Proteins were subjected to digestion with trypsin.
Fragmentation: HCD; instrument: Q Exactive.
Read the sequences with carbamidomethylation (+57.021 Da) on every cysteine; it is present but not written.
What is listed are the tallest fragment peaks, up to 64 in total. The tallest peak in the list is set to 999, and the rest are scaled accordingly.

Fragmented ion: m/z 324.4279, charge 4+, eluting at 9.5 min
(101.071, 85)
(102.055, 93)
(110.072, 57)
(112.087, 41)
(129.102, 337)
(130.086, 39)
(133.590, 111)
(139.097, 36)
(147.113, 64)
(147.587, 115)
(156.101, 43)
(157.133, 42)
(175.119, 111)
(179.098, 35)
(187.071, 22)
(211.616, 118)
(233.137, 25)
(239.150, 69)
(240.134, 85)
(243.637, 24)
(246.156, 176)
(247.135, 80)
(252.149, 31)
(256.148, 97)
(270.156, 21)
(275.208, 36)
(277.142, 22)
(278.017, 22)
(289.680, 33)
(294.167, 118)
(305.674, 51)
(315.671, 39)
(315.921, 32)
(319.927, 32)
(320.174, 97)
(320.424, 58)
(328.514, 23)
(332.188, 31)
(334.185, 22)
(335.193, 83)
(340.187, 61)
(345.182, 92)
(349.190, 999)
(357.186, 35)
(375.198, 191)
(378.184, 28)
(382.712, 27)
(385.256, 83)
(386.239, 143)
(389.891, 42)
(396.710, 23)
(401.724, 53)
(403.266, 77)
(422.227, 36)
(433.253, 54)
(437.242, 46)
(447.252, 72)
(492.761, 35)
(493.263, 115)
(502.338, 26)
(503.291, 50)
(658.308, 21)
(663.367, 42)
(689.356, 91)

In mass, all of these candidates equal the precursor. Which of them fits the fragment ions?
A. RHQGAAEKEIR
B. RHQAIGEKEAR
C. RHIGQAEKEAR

B fits best. Totals of matched b and y ions: 6 for A, 18 for B and 10 for C.

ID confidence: high, 90%
Labelled peaks: 375.198 (y3), 246.156 (y2), 211.616 (b3²⁺), 294.167 (b2), 147.587 (b2²⁺), 493.263 (b4), 175.119 (y1), 320.174 (parent-NH3⁴⁺), 102.055 (imm(E)), 345.182 (y6²⁺), 689.356 (y6), 101.071 (imm(Q)), 247.135 (b4²⁺), 320.424 (parent-NH3⁴⁺ M+1), 110.072 (imm(H)), 401.724 (y7²⁺), 503.291 (y4), 437.242 (y8²⁺), 663.367 (b6), 112.087 (imm(R-NH3)), 422.227 (b3), 492.761 (y9-NH3²⁺), 357.186 (y3-H2O), 179.098 (y3-H2O²⁺), 319.927 (parent-H2O⁴⁺), 252.149 (y4²⁺), 332.188 (b6²⁺), 243.637 (y4-NH3²⁺), 396.710 (b7²⁺), 277.142 (b2-NH3)